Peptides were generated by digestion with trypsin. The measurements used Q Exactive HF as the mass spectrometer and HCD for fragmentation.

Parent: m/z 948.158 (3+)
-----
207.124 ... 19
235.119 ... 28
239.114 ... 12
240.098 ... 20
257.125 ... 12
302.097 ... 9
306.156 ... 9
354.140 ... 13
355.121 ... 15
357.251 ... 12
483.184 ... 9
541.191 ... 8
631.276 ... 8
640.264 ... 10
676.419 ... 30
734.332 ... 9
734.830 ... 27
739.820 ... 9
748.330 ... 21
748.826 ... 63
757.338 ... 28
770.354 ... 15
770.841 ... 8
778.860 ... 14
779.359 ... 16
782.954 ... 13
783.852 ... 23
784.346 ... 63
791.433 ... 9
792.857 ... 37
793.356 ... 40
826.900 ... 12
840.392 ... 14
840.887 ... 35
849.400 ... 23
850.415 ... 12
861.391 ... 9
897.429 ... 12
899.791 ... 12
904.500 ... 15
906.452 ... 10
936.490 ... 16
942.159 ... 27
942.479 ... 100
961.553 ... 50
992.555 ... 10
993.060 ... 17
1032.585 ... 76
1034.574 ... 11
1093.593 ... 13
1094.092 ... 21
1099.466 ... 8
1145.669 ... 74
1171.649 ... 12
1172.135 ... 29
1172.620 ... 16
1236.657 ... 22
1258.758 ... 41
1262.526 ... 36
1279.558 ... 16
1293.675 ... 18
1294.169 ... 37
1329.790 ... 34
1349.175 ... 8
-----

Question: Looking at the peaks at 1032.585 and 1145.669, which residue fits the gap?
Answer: The gap amounts to 113.084; the matching residue is leucine or isoleucine (L/I) at residue mass 113.084.

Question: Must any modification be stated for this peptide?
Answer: No reportable modification.

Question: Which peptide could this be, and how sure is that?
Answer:
* QQDEGVSDRTYPHAIIAGIDRYPLK [0.99]

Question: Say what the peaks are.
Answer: {"y3": 357.251, "y5": 676.419, "y8": 961.553, "y9": 1032.585, "y10": 1145.669, "y11": 1258.758, "y12": 1329.790, "y17++": 992.555, "y19++": 1093.593, "y21++": 1171.649, "y23++": 1293.675, "b2": 257.125, "b11": 1279.558, "b13++": 757.338, "b14++": 792.857, "b15++": 849.400, "y24-NH3++": 1349.175, "b2-H2O": 239.114, "b2-NH3": 240.098, "b3-H2O": 354.140, "b3-NH3": 355.121, "b4-H2O": 483.184, "b5-NH3": 541.191, "b6-NH3": 640.264, "b10-NH3": 1099.466, "b11-NH3": 1262.526, "b11-H2O++": 631.276, "b13-H2O++": 748.330, "b13-NH3++": 748.826, "b14-H2O++": 783.852, "b14-NH3++": 784.346, "b15-H2O++": 840.392, "b15-NH3++": 840.887, "b16-NH3++": 897.429, "p-H2O+++": 942.159, "p-NH3+++": 942.479, "internal PH-CO": 207.124, "internal PH": 235.119, "internal DEG": 302.097, "internal PHA": 306.156, "b14++ 13C": 793.356, "y17++ 13C": 993.060, "y19++ 13C": 1094.092, "y23++ 13C": 1294.169}

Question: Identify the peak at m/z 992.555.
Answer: The signal at m/z 992.555 corresponds to y17++, namely the last 17 residues (RTYPHAIIAGIDRYPLK), charge 2+.

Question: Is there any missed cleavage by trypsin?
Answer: The count is 2, after R9 and R21.